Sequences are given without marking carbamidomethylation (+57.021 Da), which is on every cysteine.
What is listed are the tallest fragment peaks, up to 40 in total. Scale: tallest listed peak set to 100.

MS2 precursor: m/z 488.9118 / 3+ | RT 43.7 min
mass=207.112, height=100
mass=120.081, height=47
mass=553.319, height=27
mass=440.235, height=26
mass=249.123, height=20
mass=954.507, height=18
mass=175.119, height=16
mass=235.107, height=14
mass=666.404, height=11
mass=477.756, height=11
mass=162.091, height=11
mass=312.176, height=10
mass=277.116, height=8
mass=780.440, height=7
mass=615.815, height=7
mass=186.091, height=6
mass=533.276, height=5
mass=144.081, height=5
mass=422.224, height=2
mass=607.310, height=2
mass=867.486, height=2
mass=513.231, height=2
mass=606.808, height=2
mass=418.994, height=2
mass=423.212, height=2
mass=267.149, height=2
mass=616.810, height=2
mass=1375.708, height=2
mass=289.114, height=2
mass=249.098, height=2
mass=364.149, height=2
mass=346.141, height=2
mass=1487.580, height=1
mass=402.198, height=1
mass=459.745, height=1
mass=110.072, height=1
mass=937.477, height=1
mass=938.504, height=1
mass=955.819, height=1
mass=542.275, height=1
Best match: SFFQ[Deamidated]SSNLIQHR
Confidence: 99%
Modified residues: deamidation on Q4 | Elemental formula: C65H97N19O20 | Precursor error: -1.5 ppm | Source protein: Zinc finger protein 22 (ZNF22, P17026) | Protein positions: 91-102 | Organism: Homo sapiens | Order taken from the database: S1-F2
Peaks accounted for:
m/z 175.12: y1
m/z 312.18: y2
m/z 440.24: y3
m/z 553.32: y4
m/z 666.40: y5
m/z 780.44: y6
m/z 867.49: y7
m/z 954.51: y8
m/z 477.76: y8(2+)
m/z 542.28: y9(2+)
m/z 615.82: y10(2+)
m/z 235.11: b2
m/z 422.22: y3-H2O
m/z 423.21: y3-NH3
m/z 937.48: y8-NH3
m/z 533.28: y9-H2O(2+)
m/z 606.81: y10-H2O(2+)
m/z 207.11: a2
m/z 249.12: int. FQ[Deamidated]-CO
m/z 277.12: int. FQ[Deamidated]
m/z 289.11: int. SSN
m/z 346.14: int. FQ[Deamidated]S-H2O
m/z 364.15: int. FQ[Deamidated]S
m/z 402.20: int. SSNL
m/z 110.07: imm H
m/z 120.08: imm F
m/z 607.31: y10-H2O(2+)+i

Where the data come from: The sample comes from Homo sapiens. The digest was prepared with trypsin. Fragmentation was done with HCD.